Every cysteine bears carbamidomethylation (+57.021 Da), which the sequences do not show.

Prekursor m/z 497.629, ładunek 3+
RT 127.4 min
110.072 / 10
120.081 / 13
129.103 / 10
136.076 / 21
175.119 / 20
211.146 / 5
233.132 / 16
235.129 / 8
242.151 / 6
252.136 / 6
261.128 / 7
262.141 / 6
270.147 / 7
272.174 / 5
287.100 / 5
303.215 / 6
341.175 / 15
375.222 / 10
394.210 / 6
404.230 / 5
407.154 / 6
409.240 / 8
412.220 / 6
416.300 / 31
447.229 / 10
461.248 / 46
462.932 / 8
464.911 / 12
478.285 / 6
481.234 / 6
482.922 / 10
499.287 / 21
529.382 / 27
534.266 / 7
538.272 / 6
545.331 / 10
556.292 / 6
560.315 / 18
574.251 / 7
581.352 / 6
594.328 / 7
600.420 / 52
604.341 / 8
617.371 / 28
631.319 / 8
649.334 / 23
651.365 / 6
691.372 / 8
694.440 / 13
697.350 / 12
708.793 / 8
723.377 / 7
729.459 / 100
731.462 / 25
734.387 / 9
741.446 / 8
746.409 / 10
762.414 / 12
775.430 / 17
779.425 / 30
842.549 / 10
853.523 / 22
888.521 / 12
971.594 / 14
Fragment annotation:
175.119	y_1 +R
303.215	y_2 +K
416.300	y_3 +L
529.382	y_4 +I
600.420	y_5 +A
729.459	y_6 +E
842.549	y_7 +L
971.594	y_8 +E
649.334	b_6
762.414	b_7 +L
631.319	b_6-H2O
110.072	Imm-H
Peptide candidates:
1. APHTLELEAILKR (firm, 99%)
Mods: none
Molecular formula: C67H115N19O19
Calculated mass: 1489.8617 Da
Share of listed intensity explained: 35%
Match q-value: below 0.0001
Protein: Rhoptry neck protein RON3 (BN1205_064400, V4YW47)
Organism: Toxoplasma gondii

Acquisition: The study's record names Homo sapiens and Toxoplasma gondii RH. Sample conditions: strain: RH AP2XII-1 mAID / AP2XI-2 mAID; material: infected human foreskin fibroblast cells; genotype: AP2XII-1 and AP2XI-2 conditional double knockdown (auxin-inducible degron); treatment: indole-3-acetic acid (AP2 depletion); time: 48 h; medium: DMEM with 10% fetal bovine serum. Proteolytic enzyme: trypsin. Instrument = Q Exactive HF.